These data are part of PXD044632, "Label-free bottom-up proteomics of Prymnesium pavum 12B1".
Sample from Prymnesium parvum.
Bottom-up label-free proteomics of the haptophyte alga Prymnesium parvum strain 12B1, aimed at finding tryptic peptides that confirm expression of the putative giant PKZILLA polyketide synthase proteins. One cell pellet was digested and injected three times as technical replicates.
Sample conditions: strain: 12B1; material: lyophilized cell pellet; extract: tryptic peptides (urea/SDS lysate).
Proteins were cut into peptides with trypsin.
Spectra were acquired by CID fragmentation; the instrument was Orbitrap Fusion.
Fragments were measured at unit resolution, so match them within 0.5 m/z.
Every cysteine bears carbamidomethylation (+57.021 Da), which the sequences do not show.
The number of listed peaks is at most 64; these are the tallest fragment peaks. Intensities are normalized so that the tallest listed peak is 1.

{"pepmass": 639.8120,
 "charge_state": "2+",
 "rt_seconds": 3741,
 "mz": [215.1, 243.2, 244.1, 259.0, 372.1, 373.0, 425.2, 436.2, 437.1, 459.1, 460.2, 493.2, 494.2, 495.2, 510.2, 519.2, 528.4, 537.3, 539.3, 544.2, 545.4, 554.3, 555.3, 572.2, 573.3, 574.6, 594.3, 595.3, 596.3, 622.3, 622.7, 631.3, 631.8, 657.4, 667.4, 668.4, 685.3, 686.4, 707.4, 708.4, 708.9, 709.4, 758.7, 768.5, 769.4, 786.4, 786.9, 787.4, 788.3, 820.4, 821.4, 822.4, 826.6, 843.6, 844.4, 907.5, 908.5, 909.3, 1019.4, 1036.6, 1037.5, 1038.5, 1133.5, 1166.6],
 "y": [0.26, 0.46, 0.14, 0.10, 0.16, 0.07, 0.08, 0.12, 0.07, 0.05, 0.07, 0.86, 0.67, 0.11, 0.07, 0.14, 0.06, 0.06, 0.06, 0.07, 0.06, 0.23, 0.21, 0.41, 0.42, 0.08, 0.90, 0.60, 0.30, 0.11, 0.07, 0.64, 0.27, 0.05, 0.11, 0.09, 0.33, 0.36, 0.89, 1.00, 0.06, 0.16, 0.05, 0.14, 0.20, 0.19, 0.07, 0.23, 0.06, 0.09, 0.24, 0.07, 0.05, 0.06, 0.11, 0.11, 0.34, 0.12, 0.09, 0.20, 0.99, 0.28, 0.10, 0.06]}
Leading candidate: LEESLLTGCEK
Assignment confidence: firm, 99%
Chemical formula: C53H91N13O21S; Calculated mass: 1277.6173 Da; Error: -6.2 ppm; Matched intensity: 44%; Bond coverage: 7 of 10; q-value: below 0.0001; Source protein: Chalcone isomerase domain-containing protein (AB1Y20_022350, A0AB34JJA0); Residues: 126-136; Neutral mass: 1277.609 Da; Order not fixed by the main ion series: L1-E2, C9-K11
Peaks accounted for: 215.1 a2 | 243.2 b2 | 372.1 b3 | 436.2 y3 | 459.1 b4 | 493.2 y4 | 519.2 y9++ | 544.2 a5 | 554.3 b5-H2O | 572.2 b5 | 594.3 y5 | 631.3 p-H2O++ | 657.4 a6 | 667.4 b6-H2O | 685.3 b6 | 707.4 y6 | 768.5 b7-H2O | 786.4 b7 | 820.4 y7 | 843.6 b8 | 907.5 y8 | 1019.4 y9-NH3 | 1036.6 y9